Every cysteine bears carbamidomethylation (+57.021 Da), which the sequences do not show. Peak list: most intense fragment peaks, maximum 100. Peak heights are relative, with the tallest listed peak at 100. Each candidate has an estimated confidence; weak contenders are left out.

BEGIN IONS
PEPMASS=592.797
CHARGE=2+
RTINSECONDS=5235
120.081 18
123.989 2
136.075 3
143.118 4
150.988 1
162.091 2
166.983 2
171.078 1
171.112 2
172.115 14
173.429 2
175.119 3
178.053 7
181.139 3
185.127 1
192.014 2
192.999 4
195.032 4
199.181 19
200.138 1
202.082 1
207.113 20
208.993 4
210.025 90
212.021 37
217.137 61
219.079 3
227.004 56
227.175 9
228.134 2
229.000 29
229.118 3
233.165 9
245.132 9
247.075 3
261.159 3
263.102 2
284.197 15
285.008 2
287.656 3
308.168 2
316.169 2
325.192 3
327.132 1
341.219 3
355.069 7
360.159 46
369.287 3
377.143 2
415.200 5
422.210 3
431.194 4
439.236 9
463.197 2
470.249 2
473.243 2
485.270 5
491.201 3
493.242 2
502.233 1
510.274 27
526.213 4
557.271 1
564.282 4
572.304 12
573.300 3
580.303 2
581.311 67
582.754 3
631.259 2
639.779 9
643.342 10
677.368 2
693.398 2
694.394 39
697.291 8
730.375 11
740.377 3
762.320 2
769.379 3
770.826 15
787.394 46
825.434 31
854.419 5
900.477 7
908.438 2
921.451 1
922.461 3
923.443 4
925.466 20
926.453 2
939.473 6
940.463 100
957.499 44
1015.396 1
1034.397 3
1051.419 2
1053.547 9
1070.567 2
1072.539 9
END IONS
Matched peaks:
181.139  y1 +R(+6)
325.192  y3 +SG
439.236  y4 +N
510.274  y5 +A
581.311  y6 +A
694.394  y7 +L
825.434  y8 +M
940.463  y9 +D
1053.547  y10 +I
245.132  b2 +MI
360.159  b3 +D
491.201  b4 +M
308.168  y3-NH3
422.210  y4-NH3
493.242  y5-NH3
564.282  y6-NH3
677.368  y7-NH3
922.461  y9-H2O
923.443  y9-NH3
217.137  a2
316.169  internal-MLA
431.194  internal-DMLA
473.243  internal-IDML
Interpretation: MIDMLAANSGR(+6)
P(correct): 0.99
Modifications: a heavy SILAC label on R11
Chemical formula: C41[13C]6H83N15O16S2
Monoisotopic mass: 1183.5785 Da
Matched intensity: 40%
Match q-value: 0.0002
Species: Homo sapiens
Observed mass: 1183.579 Da
Residues whose order the peaks leave open: S9-G10

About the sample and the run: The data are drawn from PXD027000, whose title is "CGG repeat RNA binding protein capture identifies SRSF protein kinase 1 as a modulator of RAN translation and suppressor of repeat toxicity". The sample was prepared from Homo sapiens. Sample conditions: strain: HEK293T; material: cells; extract: FLAG pull-down of PP7-tagged RNA. Enzyme: trypsin. Instrument = Orbitrap Fusion; fragmentation = HCD.